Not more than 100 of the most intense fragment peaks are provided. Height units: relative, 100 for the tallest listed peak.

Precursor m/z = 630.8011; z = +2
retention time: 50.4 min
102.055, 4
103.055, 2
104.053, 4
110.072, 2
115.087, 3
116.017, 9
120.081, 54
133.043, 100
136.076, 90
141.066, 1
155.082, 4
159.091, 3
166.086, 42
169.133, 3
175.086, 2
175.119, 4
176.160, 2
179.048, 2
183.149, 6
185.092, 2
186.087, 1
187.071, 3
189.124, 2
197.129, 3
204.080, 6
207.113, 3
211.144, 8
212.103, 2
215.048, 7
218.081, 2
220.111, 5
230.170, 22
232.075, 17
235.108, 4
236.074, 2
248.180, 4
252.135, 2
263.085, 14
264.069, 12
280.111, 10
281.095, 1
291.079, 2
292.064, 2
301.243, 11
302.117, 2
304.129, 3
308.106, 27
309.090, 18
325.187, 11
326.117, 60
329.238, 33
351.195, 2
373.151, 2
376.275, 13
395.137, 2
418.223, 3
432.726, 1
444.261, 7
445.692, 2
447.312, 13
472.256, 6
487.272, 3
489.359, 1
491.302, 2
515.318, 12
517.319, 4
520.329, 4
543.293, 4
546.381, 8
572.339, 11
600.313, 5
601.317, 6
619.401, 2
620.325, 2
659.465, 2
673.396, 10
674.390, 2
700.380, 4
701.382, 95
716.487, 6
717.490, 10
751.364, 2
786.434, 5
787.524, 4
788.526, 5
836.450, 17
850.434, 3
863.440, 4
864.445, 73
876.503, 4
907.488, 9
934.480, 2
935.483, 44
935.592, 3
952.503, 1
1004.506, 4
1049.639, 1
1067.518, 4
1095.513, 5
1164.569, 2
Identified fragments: 102.055: imm(E); 120.081: imm(F); 133.043: imm(C(cam)); 136.076: imm(Y); 159.091: imm(W); 166.086: y1; 187.071: internal GE; 204.080: internal AC(+57.02)-28; 207.113: internal YA-28; 230.170: intact tag; 232.075: internal AC(+57.02); 235.108: internal YA; 301.243: a1; 308.106: y2-18; 326.117: y2; 329.238: b1; 373.151: internal WGE; 395.137: internal YAC(+57.02); 515.318: b2; 572.339: b3; 701.382: b4; 836.450: a5; 864.445: b5; 907.488: a6; 935.483: b6; 1067.518: a7; 1095.513: b7
Match: (+229.16)-VWGEYAC(+57.02)F (confident, 99%)
Mods: a TMT 6/10/11-plex tag on the N-terminus and carbamidomethylation on C7 | Error: +2.3 ppm | Matched intensity: 70% | Backbone bonds with an ion: 7 of 7 | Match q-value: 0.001 | Observed mass: 1259.588 Da | Specificity: one end was not made by the enzyme

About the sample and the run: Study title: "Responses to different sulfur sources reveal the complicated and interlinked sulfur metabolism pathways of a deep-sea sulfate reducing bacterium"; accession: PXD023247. Taxon: Oceanidesulfovibrio marinus. Sample conditions: run type: fraction series; strain: CS1; material: cells. The digest was prepared with trypsin. Spectra from Q Exactive Plus, fragmentation method HCD.